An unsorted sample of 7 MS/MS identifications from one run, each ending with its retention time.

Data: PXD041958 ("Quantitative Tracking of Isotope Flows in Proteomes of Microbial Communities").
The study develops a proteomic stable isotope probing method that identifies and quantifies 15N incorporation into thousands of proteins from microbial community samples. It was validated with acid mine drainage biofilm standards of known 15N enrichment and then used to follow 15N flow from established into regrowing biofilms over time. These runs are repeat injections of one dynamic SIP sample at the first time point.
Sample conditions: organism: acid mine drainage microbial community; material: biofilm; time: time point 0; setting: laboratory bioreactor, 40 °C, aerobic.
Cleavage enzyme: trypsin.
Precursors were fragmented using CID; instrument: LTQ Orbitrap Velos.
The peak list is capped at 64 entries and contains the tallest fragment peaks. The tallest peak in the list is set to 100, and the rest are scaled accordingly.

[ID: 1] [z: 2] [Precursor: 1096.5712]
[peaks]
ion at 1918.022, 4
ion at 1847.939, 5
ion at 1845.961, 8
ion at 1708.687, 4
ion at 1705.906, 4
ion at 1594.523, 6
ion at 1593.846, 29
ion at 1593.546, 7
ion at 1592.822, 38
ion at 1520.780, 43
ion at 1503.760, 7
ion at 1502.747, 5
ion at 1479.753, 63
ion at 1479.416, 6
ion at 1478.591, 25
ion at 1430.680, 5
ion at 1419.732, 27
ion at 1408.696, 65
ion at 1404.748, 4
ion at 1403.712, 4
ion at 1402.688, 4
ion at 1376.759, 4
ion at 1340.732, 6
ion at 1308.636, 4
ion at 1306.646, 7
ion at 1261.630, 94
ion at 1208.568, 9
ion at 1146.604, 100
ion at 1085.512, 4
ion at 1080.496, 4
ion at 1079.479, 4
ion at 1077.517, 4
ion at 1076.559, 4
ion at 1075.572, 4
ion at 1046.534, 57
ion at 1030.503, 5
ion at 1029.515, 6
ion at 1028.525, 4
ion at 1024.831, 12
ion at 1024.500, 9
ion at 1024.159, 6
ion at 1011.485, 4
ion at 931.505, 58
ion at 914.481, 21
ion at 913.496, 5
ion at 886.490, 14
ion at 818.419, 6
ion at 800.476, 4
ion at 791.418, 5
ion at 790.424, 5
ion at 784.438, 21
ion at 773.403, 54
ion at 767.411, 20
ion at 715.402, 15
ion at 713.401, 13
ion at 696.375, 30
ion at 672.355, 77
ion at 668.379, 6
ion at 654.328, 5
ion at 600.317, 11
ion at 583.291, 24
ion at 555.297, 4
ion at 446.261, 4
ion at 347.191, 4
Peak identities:
y_3 +AEK 347.191
y_4 +V 446.261
y_6 +PE 672.355
y_7 +T 773.403
y_8 +L 886.490
y_10 +PY 1146.604
y_11 +D 1261.630
y_12 +F 1408.696
y_14 +IA 1592.822
y_15 +I 1705.906
b_6 600.317
b_7 +I 713.401
b_8 +A 784.438
b_9 +F 931.505
b_10 +D 1046.534
b_12 +PY 1306.646
b_13 +L 1419.732
b_14 +T 1520.780
b_17 +PEV 1845.961
b_6-17 583.291
b_7-17 696.375
b_8-17 767.411
b_9-18 913.496
b_9-17 914.481
b_10-18 1028.525
b_10-17 1029.515
b_14-17 1503.760
Ranked matches:
#1 GIAMNIIAFDPYLTPEVAEK (99%)
tR = 102.0 min

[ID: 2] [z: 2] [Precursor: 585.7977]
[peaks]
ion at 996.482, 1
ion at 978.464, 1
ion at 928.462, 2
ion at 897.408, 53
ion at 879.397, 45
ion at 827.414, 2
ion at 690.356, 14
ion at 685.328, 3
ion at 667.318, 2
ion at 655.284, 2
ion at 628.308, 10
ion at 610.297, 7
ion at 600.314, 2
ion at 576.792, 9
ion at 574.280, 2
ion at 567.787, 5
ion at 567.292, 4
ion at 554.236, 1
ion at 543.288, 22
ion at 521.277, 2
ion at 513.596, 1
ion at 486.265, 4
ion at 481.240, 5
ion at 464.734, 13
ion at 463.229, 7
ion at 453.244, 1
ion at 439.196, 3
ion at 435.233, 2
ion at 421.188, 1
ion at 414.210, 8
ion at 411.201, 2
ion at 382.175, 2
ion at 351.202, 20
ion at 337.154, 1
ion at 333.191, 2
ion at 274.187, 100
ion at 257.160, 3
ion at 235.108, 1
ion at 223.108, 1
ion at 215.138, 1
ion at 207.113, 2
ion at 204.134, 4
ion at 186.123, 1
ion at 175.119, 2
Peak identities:
y_1 +R 175.119
y_2 +V 274.187
y_4 +PD 486.265
y_5 +G 543.288
y_6 +F 690.356
y_7 +H 827.414
y_7(2+) 414.210
y_8 +T 928.462
y_8(2+) 464.734
y_9(2+) +I 521.277
b_4 481.240
b_5 +F 628.308
b_6 +G 685.328
b_8 +PD 897.408
b_9 +V 996.482
y_2-17 257.160
b_4-18 463.229
b_5-18 610.297
b_6-18 667.318
b_8-18 879.397
b_9-18 978.464
a_2 215.138
a_4 453.244
a_5 600.314
p-18(2+) 576.792
Ranked matches:
#1 EITHFGPDVR (99%)
tR = 50.3 min

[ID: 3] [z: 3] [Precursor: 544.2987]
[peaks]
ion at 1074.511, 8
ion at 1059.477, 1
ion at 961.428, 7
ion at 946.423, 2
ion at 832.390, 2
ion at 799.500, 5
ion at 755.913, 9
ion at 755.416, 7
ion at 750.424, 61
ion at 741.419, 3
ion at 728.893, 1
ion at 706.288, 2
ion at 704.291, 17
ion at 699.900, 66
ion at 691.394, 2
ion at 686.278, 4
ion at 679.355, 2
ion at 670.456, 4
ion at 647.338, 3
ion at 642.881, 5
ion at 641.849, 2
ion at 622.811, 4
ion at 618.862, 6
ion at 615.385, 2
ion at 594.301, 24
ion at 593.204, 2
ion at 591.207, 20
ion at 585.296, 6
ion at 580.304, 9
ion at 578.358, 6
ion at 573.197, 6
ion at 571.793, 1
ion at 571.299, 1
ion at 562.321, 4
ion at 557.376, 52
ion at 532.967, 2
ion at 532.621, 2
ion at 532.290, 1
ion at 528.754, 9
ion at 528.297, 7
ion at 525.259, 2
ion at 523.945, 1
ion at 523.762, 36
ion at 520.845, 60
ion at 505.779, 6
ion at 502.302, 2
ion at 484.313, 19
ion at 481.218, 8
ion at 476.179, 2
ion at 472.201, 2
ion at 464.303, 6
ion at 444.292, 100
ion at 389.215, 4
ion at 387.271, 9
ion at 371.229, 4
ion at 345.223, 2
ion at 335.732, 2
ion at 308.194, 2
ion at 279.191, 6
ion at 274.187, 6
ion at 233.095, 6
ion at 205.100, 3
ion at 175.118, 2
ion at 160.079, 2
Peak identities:
y_1 +R 175.118
y_2 +V 274.187
y_3 +L 387.271
y_4 +G 444.292
y_5 +L 557.376
y_5(2+) 279.191
y_6 +I 670.456
y_6(2+) 335.732
y_7 +E 799.500
y_8(2+) +K 464.303
y_9(2+) +I 520.845
y_10(2+) +D 578.358
y_11(2+) +E 642.881
y_12(2+) +N 699.900
y_13(2+) +T 750.424
b_2 +MT 233.095
b_4 +NE 476.179
b_5 +D 591.207
b_6 +I 704.291
b_7 +K 832.390
b_8 +E 961.428
b_8(2+) 481.218
b_9 +I 1074.511
b_10(2+) +L 594.301
b_11(2+) +G 622.811
b_12(2+) +L 679.355
b_13(2+) +V 728.893
y_13-18(2+) 741.419
b_5-18 573.197
b_6-18 686.278
b_9-18(2+) 528.754
b_10-18(2+) 585.296
a_2 205.100
internal IKE 371.229
internal NEDI 472.201
internal IKEI 484.313
Ranked matches:
#1 MTNEDIKEILGLVR (99%)
tR = 89.4 min

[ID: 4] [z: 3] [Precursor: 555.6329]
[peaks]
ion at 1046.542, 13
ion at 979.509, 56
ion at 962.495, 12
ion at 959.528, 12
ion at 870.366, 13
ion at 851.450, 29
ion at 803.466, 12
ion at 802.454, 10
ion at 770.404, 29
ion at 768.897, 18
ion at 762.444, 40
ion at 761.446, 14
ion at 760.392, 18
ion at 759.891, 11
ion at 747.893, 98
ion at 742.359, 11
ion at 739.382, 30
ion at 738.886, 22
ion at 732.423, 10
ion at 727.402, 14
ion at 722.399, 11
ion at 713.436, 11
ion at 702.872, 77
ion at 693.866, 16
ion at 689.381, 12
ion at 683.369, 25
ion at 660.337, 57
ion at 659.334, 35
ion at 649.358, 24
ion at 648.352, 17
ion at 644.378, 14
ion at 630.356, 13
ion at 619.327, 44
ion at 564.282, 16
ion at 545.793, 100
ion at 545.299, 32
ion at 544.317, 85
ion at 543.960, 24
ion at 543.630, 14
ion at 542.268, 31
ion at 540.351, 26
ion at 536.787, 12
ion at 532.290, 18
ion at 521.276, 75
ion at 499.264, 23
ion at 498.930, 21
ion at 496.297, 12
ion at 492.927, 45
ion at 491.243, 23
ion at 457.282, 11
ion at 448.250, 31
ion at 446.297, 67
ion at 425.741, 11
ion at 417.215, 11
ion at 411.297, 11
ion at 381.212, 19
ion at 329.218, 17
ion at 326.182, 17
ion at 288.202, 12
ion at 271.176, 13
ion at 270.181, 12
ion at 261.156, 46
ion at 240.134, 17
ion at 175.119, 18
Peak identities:
y_2 +NK 261.156
y_4 +TE 491.243
y_6 +LK 732.423
y_7(2+) +Y 448.250
y_10(2+) +VNE 619.327
y_11(2+) +K 683.369
y_12(2+) +E 747.893
y_12(3+) 498.930
b_7 770.404
b_9 +YL 1046.542
b_12(2+) +KTE 702.872
b_13(2+) +N 759.891
y_12-18(2+) 738.886
y_12-17(2+) 739.382
b_12-18(2+) 693.866
y_12(3+) iso1 499.264
b_13(2+) iso1 760.392
Ranked matches:
#1 AVEKVNEYLKTENK (99%)
tR = 44.7 min

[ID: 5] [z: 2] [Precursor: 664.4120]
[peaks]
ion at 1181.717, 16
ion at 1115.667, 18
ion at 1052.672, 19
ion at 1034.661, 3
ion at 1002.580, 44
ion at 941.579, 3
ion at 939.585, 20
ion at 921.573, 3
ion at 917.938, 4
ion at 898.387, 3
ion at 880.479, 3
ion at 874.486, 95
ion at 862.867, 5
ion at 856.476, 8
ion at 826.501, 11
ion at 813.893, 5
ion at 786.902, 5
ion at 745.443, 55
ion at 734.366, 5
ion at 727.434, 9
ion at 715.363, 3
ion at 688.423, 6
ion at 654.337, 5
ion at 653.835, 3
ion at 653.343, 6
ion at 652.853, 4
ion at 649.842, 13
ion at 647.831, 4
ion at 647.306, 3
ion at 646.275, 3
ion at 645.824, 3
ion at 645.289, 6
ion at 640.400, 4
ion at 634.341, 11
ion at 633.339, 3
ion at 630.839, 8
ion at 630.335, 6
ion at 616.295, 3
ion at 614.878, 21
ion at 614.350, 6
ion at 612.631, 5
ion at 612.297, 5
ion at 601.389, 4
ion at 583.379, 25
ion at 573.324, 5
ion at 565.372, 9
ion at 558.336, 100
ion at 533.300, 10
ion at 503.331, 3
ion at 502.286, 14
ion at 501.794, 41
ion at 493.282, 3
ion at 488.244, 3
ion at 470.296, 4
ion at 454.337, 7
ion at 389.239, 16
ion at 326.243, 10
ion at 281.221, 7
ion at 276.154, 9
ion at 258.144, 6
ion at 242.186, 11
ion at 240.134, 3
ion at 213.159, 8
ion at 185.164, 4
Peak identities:
y_2 +EK 276.154
y_3 +I 389.239
y_5 +VI 601.389
y_6 +S 688.423
y_7 +G 745.443
y_8 +E 874.486
y_9 +K 1002.580
y_9(2+) 501.794
y_10 +I 1115.667
y_10(2+) 558.336
y_11(2+) +L 614.878
b_2 +VL 213.159
b_3 +I 326.243
b_4 +K 454.337
b_5 +E 583.379
b_6 +G 640.400
b_7 +S 727.434
b_8 +V 826.501
b_9 +I 939.585
b_9(2+) 470.296
b_10 +I 1052.672
b_11 +E 1181.717
y_2-18 258.144
y_8-18 856.476
y_9-17(2+) 493.282
b_5-18 565.372
b_9-18 921.573
b_10-18 1034.661
a_2 185.164
internal IK 242.186
Ranked matches:
#1 VLIKEGSVIIEK (99%)
tR = 56.6 min

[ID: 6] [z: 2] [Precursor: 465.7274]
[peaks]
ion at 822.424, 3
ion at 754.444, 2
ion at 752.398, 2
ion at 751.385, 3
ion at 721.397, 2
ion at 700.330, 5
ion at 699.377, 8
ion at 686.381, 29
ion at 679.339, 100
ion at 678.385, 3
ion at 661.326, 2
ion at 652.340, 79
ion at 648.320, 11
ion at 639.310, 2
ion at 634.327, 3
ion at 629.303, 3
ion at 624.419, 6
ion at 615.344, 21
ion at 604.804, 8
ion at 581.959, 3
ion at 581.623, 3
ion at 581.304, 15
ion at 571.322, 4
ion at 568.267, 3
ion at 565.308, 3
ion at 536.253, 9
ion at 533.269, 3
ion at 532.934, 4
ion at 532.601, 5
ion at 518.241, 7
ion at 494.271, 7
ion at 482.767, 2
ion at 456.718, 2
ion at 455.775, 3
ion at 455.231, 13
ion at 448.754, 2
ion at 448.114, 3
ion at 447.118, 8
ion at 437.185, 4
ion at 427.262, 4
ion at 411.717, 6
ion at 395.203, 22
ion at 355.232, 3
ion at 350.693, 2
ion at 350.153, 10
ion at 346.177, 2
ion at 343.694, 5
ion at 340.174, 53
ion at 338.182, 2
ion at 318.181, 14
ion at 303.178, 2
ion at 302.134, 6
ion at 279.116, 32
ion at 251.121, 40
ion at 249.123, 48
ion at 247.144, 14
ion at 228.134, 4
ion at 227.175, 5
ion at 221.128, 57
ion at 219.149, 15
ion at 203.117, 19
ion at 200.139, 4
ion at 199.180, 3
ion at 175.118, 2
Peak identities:
y_1 +R 175.118
y_2 +Y 338.182
y_3 +G 395.203
y_4 +V 494.271
y_5 +S 581.304
y_6 +A 652.340
b_2 +FM 279.116
b_3 +A 350.153
b_4 +S 437.185
b_5 +V 536.253
y_6-18 634.327
b_5-18 518.241
a_2 251.121
p-18(2+) 456.718
Ranked matches:
#1 FMASVGYR (99%)
tR = 52.3 min

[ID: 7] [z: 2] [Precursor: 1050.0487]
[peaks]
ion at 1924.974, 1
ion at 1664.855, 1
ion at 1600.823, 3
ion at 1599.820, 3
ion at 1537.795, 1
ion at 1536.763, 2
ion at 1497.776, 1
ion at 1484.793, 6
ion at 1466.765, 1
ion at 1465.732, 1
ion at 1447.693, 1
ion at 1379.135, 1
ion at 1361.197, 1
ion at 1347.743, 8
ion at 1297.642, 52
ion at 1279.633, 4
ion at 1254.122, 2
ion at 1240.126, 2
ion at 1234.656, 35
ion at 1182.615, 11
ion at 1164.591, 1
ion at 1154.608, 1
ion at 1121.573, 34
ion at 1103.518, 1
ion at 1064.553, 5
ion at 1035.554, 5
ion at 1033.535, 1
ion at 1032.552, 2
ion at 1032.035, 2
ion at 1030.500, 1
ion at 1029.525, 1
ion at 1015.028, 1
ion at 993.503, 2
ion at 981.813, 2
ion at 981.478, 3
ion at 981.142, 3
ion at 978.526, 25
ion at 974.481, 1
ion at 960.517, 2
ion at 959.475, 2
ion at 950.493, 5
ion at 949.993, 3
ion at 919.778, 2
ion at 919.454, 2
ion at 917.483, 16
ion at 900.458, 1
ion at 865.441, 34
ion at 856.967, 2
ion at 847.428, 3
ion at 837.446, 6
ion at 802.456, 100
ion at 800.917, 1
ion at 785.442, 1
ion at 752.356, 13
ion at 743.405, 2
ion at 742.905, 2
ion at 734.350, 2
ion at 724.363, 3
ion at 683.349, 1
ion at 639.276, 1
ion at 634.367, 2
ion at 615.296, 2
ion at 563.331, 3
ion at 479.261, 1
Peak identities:
y_4 563.331
y_5 +A 634.367
y_7 +PA 802.456
y_8 +D 917.483
y_9 +F 1064.553
y_10 +G 1121.573
y_11 +L 1234.656
y_12 +I 1347.743
y_13 +H 1484.793
y_13(2+) 742.905
y_14 +D 1599.820
y_15(2+) +I 856.967
y_17(2+) +GE 949.993
y_18(2+) +S 993.503
b_6 615.296
b_7 +H 752.356
b_8 +I 865.441
b_9 +L 978.526
b_10 +G 1035.554
b_11 +F 1182.615
b_12 +D 1297.642
b_14 +PA 1465.732
b_15 +A 1536.763
b_18 +QIF 1924.974
y_8-17 900.458
b_7-18 734.350
b_8-18 847.428
b_9-18 960.517
b_12-18 1279.633
b_14-18(2+) 724.363
a_8 837.446
internal IDHI 479.261
y_13(2+) iso1 743.405
y_17(2+) iso1 950.493
y_14 iso1 1600.823
Ranked matches:
#1 ISGEIDHILGFDPAAQIFR (99%)
tR = 98.2 min